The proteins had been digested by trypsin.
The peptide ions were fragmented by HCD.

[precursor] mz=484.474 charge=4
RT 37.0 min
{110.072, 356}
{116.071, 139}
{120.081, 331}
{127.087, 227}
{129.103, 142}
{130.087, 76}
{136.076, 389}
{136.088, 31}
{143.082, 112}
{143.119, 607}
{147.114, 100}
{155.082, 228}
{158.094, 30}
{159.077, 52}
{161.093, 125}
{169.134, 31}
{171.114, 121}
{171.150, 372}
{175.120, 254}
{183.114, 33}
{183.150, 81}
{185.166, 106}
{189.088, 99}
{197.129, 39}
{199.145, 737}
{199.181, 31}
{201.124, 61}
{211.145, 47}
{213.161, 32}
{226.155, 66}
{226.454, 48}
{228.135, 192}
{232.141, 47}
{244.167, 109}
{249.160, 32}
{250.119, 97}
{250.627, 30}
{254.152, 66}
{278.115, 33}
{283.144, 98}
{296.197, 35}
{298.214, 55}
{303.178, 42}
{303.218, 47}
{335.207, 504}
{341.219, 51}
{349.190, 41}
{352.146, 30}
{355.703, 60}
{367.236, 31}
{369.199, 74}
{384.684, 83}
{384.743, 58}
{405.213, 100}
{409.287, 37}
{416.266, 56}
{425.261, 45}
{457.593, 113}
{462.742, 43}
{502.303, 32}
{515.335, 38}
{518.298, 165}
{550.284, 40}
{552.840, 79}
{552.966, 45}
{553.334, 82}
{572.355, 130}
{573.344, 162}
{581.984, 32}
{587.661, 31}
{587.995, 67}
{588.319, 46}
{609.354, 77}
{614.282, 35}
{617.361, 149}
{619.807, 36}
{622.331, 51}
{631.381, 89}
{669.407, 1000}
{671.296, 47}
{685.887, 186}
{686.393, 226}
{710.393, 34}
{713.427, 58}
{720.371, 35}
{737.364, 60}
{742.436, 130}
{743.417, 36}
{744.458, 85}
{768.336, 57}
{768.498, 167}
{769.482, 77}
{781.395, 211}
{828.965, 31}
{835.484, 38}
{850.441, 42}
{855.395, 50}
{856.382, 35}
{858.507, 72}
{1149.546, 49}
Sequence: GPYFPSHFFSPGNMHGR, very high, 99%
Formula: C90H119N25O22S | Theoretical neutral mass: 1933.8682 Da | Intensity explained: 20% | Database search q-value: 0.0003 | Order not fixed by the main ion series: G1-P2, Y3-H7
Identified fragments: immonium H (110.07) | immonium F (120.08) | a2 (127.09) | immonium Y (136.08) | b2 (155.08) | y1-17 (158.09) | y1 (175.12) | y2 (232.14) | y4(2+) (250.63) | y3 (369.20) | y7(2+) (384.68) | y5 (614.28) | y6 (671.30) | b7-18 (768.34) | y8 (855.40) | y10 (1149.55)
Likely co-fragmented peptide: VVVPGVIGAR, 2+, precursor 483.81. Ions: b2 (199.15) | b3 (298.21) | y3 (303.18) | y4 (416.27) | y5 (515.34) | y6 (572.36) | y7 (669.41)